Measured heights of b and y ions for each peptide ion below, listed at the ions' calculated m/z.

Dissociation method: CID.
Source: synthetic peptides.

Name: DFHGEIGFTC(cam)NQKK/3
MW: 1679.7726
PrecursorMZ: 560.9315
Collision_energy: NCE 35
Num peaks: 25
263.1026 1 b2+
275.2078 1 y2+
339.1736 3 y5++
389.6974 9 y6++
400.1616 13 b3+
403.2664 1 y3+
452.2034 1 b8++
457.1830 1 b4+
463.2317 6 y7++
491.7424 6 y8++
502.7273 3 b9++
517.3093 12 y4+
548.2844 9 y9++
586.2256 6 b5+
612.8057 6 y10++
641.3165 100 y11++
677.3399 14 y5+
699.3097 6 b6+
703.7933 1 b12++
709.8459 57 y12++
756.3311 12 b7+
778.3876 17 y6+
903.3995 7 b8+
925.4560 1 y7+
982.4775 3 y8+

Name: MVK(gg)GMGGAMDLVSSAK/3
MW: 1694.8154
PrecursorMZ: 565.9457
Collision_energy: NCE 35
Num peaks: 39
218.1499 2 y2+
231.1162 9 b2+
246.1448 2 y5++
302.6869 2 y6++
305.1819 12 y3+
331.1617 2 b5++
359.6724 2 b6++
360.2003 4 y7++
388.1831 2 b7++
392.2140 37 y4+
423.7017 17 b8++
425.7206 22 y8++
461.2391 5 y9++
473.2541 11 b3+
489.7499 19 y10++
491.2824 55 y5+
518.2606 10 y11++
530.2755 5 b4+
546.7354 43 b10++
583.7808 2 y12++
603.2774 23 b11++
604.3665 34 y6+
612.2916 9 y13++
652.8116 26 b12++
661.3160 10 b5+
696.3276 14 b13++
718.3375 5 b6+
719.3934 100 y7+
733.3605 98 y14++
739.8436 4 b14++
775.3589 12 b7+
782.8947 19 y15++
846.3961 30 b8+
850.4339 29 y8+
921.4710 2 y9+
977.4365 2 b9+
978.4924 2 y10+
1035.5139 2 y11+
1092.4635 3 b10+

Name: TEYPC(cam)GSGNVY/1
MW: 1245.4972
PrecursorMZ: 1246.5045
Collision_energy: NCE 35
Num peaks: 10
596.2675 2 y6+
651.2443 2 b5+
708.2657 2 b6+
756.2981 2 y7+
795.2978 5 b7+
852.3193 2 b8+
853.3509 100 y8+
966.3622 7 b9+
1016.4142 54 y9+
1065.4305 79 b10+

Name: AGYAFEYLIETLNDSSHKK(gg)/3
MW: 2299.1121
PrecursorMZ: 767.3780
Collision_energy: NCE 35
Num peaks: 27
261.1557 1 y1+
292.1292 11 b3+
363.1663 11 b4+
408.2039 1 y6++
465.2254 6 y7++
510.2347 9 b5+
521.7675 2 y8++
572.2913 6 y9++
613.3416 1 y4+
636.8126 7 y10++
639.2773 8 b6+
693.3546 14 y11++
700.3737 3 y5+
749.8966 14 y12++
802.3406 3 b7+
815.4006 1 y6+
831.4283 31 y13++
895.9496 100 y14++
915.4247 5 b8+
929.4435 1 y7+
969.4838 86 y15++
1005.0024 57 y16++
1028.5088 2 b9+
1042.5276 1 y8+
1086.5341 18 y17++
1115.0448 10 y18++
1157.5514 1 b10+

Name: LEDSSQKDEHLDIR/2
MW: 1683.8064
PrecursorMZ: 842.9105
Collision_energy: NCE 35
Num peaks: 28
288.2030 49 y2+
358.1609 4 b3+
403.2299 8 y3+
445.1929 4 b4+
449.2249 4 y7++
516.3140 4 y4+
532.2249 2 b5+
585.2571 2 b10++
620.8177 2 y10++
653.3729 22 y5+
660.2835 3 b6+
664.3337 32 y11++
699.3126 4 b12++
721.8472 36 y12++
755.8546 5 b13++
782.4155 24 y6+
786.3685 8 y13++
788.3785 4 b7+
897.4424 19 y7+
903.4054 16 b8+
1025.5375 16 y8+
1032.4480 12 b9+
1153.5961 4 y9+
1169.5070 6 b10+
1282.5909 14 b11+
1397.6179 100 b12+
1442.6870 4 y12+
1510.7020 3 b13+

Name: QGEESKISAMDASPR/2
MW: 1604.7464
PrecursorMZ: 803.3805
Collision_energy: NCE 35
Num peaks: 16
272.1717 8 y2+
359.2037 8 y3+
430.2408 92 y4+
545.2678 23 y5+
581.7979 23 y11++
646.3192 15 y12++
676.3083 15 y6+
710.8405 15 y13++
739.3512 100 y14++
747.3454 23 y7+
772.3835 46 b7+
834.3774 62 y8+
947.4615 46 y9+
1075.5564 8 y10+
1162.5885 15 y11+
1176.5201 23 b11+

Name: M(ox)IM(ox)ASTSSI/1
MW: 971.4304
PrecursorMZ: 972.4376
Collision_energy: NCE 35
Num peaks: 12
306.1660 3 y3+
407.2137 6 y4+
408.1621 45 b3+
479.1992 66 b4+
494.2457 10 y5+
565.2828 34 y6+
566.2313 51 b5+
667.2789 68 b6+
712.3182 100 y7+
754.3110 67 b7+
825.4022 2 y8+
841.3430 89 b8+